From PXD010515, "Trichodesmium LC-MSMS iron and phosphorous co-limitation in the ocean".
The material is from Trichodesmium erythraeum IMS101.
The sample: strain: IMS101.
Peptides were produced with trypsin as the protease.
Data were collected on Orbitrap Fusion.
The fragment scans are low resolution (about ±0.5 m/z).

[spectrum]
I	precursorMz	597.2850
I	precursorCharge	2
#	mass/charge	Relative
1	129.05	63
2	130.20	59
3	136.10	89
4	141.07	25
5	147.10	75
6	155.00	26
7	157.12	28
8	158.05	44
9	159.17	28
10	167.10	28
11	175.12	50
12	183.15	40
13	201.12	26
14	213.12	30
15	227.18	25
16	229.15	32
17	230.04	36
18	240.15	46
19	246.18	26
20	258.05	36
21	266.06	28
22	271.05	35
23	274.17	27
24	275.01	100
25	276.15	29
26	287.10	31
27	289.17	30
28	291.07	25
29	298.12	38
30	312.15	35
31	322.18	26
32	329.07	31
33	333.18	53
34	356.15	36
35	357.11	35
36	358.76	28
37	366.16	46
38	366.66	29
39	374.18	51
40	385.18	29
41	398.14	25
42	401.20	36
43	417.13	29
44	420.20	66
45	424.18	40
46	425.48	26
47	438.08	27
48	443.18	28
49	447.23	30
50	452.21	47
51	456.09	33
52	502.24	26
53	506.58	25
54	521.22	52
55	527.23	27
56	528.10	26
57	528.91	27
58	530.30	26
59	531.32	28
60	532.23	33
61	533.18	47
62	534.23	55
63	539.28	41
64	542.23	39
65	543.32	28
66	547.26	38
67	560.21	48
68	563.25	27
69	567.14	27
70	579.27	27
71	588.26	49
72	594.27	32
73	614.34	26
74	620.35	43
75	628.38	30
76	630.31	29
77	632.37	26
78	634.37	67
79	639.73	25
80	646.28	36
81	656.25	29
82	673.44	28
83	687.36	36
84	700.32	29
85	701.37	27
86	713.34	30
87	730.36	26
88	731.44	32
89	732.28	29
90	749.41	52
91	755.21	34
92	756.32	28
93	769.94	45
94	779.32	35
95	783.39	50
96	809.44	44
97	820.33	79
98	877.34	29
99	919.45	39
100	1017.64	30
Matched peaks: y(1) +K (147.10), y(2) +W (333.18), y(3) +S (420.20), y(4) +L (533.18), y(5) +S (620.35), y(6) +E (749.41), y(7) +A (820.33), y(8) +V (919.45), b(2) +C[Carbamidomethyl]N (275.01), b(3) +V (374.18), y(1)-H2O (129.05), b(2)-NH3 (258.05), b(3)-H2O (356.15), a(4) (417.13), parent-H2O(2+) (588.26)
Sequence: C[Carbamidomethyl]NVAESLSWK [confident]
PTMs: carbamidomethylation on C1; Theoretical neutral mass: 1192.5547 Da; Mass error: +0.7 ppm; Matched intensity: 22%; Backbone bonds with an ion: 8 of 9; Organism: Trichodesmium erythraeum